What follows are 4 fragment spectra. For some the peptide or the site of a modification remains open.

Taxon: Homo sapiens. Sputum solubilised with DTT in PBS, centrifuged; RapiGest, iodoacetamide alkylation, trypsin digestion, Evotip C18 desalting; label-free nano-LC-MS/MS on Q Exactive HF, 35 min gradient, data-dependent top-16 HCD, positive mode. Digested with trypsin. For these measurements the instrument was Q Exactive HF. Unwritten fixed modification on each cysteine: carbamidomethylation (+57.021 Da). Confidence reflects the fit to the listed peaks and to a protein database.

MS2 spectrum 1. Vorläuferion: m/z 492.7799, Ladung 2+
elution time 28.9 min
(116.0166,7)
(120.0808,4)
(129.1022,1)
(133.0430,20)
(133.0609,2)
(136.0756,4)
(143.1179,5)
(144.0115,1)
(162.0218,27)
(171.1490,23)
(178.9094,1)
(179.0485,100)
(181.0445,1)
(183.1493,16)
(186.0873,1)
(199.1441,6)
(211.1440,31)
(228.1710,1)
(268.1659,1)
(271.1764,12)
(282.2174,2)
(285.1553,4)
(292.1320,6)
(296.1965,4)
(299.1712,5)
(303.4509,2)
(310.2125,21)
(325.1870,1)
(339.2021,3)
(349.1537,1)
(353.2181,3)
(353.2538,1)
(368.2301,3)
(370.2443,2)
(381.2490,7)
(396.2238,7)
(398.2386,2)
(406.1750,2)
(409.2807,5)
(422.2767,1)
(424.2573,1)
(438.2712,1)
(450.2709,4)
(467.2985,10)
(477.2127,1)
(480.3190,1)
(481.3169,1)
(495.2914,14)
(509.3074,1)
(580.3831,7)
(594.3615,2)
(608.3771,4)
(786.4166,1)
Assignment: VVPLVAGGIC - 0.99
Elemental formula: C44H77N11O12S
Mass error: -2.2 ppm
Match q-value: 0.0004
Explained peaks: 179.0485 = y1, 292.1320 = y2, 349.1537 = y3, 406.1750 = y4, 477.2127 = y5, 786.4166 = y8, 199.1441 = b2, 296.1965 = b3, 409.2807 = b4, 171.1490 = a2, 186.0873 = int. AGG, 285.1553 = int. VAGG, 299.1712 = int. AGGI, 310.2125 = int. VPL, 381.2490 = int. PLVA, 438.2712 = int. PLVAG, 495.2914 = int. PLVAGG, 133.0430 = immonium C(cam)

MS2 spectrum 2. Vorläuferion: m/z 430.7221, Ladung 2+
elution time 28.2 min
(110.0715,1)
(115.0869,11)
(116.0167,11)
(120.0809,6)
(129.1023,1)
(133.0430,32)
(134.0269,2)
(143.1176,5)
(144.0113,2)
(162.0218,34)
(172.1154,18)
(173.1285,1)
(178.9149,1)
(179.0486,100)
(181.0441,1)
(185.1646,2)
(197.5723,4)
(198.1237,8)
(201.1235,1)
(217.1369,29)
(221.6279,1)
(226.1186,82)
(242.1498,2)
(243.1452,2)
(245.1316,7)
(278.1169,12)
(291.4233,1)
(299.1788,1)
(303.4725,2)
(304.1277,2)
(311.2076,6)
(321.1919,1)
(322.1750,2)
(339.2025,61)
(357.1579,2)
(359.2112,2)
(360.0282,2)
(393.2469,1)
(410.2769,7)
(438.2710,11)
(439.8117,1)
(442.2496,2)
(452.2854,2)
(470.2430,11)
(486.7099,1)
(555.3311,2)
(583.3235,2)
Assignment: MLPQLVC - 0.95
Elemental formula: C37H65N9O10S2
Mass error: +0.1 ppm
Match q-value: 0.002
Explained peaks: 179.0486 = y1, 278.1169 = y2, 245.1316 = b2, 470.2430 = b4, 583.3235 = b5, 217.1369 = a2, 442.2496 = a4, 555.3311 = a5, 339.2025 = int. LPQ, 438.2710 = int. PQLV, 452.2854 = int. LPQL, 133.0430 = immonium C(cam)

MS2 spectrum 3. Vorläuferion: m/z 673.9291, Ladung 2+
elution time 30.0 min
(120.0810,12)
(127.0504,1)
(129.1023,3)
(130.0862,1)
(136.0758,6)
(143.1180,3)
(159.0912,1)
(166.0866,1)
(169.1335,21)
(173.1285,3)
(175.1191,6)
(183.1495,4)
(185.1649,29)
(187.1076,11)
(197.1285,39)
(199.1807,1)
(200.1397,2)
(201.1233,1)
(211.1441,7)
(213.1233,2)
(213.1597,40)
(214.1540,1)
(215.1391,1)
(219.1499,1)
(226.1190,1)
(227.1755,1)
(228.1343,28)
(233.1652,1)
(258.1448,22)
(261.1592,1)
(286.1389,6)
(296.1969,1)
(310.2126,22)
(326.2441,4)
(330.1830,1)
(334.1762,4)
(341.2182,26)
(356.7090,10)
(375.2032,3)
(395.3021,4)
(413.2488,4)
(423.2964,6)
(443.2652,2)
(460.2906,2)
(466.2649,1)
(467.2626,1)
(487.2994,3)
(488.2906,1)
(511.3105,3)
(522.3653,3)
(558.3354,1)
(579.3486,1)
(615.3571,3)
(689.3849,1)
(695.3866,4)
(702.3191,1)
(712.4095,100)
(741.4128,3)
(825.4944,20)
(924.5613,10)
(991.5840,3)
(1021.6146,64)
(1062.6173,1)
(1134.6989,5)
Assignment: LVLPVLPGALQAR - 0.99
Elemental formula: C63H111N17O15
Mass error: -0.7 ppm
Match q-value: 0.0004
Explained peaks: 175.1191 = y1, 487.2994 = y4, 558.3354 = y5, 615.3571 = y6, 712.4095 = y7, 356.7090 = y7 2+, 825.4944 = y8, 413.2488 = y8 2+, 924.5613 = y9, 1021.6146 = y10, 511.3105 = y10 2+, 1134.6989 = y11, 213.1597 = b2, 326.2441 = b3, 423.2964 = b4, 522.3653 = b5, 695.3866 = y7-NH3, 185.1649 = a2, 395.3021 = a4, 169.1335 = int. PV-CO, 183.1495 = int. LP-CO, 197.1285 = int. PV, 211.1441 = int. LP, 226.1190 = int. PGA, 310.2126 = int. VLP, 467.2626 = int. PGALQ

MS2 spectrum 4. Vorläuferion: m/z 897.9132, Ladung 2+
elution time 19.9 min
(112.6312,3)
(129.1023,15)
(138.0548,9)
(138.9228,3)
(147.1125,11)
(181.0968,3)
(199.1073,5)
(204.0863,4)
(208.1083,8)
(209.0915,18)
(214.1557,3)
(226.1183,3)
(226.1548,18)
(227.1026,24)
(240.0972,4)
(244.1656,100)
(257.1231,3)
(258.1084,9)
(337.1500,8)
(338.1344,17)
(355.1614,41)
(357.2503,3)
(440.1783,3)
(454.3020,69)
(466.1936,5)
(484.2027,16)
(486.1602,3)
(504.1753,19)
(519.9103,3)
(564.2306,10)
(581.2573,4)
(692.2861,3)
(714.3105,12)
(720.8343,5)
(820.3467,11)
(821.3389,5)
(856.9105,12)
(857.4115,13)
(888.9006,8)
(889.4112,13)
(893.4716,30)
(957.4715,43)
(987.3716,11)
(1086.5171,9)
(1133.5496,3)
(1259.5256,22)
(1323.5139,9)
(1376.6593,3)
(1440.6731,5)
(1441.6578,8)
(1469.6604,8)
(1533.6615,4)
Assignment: QPEPEQEPGM[+15.9949]SDPLPK - 0.75 / QPEPEQEP[+15.9949]GMSDPLPK - 0.20
Explained peaks, assuming the first: 147.1125 = y1, 244.1656 = y2, 357.2503 = y3, 454.3020 = y4, 957.4715 = y9, 1086.5171 = y10, 1440.6731 = y13, 720.8343 = y13 2+, 226.1183 = b2, 355.1614 = b3, 581.2573 = b5, 129.1023 = y1-H2O, 226.1548 = y2-H2O, 893.4716 = y9-CH4SO, 208.1083 = b2-H2O, 209.0915 = b2-NH3, 337.1500 = b3-H2O, 338.1344 = b3-NH3, 564.2306 = b5-NH3, 692.2861 = b6-NH3, 820.3467 = b7-H2O, 821.3389 = b7-NH3, 1323.5139 = b12-H2O, 1533.6615 = b14-H2O, 888.9006 = prec-H2O 2+, 199.1073 = int. PE-CO, 227.1026 = int. PE, 240.0972 = int. EQ-H2O, 258.1084 = int. EQ, 484.2027 = int. EPEQ, 504.1753 = int. PGM[+15.9949]SD